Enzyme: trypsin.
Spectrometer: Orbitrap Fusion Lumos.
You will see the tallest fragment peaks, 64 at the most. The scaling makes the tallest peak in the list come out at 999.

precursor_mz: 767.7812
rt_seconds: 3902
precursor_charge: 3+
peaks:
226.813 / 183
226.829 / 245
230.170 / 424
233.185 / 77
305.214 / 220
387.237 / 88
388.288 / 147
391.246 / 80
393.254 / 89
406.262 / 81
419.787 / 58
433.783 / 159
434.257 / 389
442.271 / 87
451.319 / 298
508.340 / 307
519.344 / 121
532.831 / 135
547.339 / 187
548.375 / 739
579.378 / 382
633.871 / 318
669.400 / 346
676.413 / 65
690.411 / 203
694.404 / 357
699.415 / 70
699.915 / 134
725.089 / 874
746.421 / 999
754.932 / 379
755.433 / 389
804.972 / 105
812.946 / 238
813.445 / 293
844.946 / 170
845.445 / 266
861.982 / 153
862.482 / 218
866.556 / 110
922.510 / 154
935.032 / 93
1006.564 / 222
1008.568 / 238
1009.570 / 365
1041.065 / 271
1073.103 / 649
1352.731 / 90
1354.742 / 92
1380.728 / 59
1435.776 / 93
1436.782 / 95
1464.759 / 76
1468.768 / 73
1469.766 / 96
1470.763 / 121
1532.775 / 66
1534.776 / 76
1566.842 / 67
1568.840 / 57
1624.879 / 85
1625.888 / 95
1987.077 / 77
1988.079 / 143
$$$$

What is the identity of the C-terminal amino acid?
K = lysine.

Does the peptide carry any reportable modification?
Yes, namely a TMTpro tag on the N-terminus, a TMTpro tag on K2, oxidation on W5 and a TMTpro tag on K12.

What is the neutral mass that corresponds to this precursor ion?
Take the m/z, subtract 1.00728, multiply what remains by 3, and you get 2300.322 Da.

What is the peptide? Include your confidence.
(+304.21)-EK(+304.21)PTW(+15.99)LEVDAGK(+304.21) (0.90)

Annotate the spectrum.
b7-NH3 2+ (746.421), b1 (434.257), b7 2+ isotope (755.433), y3 (579.378), b7 2+ (754.932), y4 (694.404), b5 2+ (633.871), y2 (508.340), y1 (451.319), intact tag (305.214), b9 2+ isotope (862.482), b6 2+ (690.411), b2 2+ (433.783), y6 (922.510), b9 2+ (861.982), b4 2+ (532.831), b2 (866.556), y10 isotope (1436.782), y10 (1435.776), a1 (406.262)

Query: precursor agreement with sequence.
Against the calculated m/z of 767.7805, the error is +0.9 ppm.

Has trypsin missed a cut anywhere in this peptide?
No missed cleavages.

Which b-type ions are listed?
b1, b2, b4, b5, b6, b7 and b9.

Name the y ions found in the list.
y1, y2, y3, y4, y6 and y10.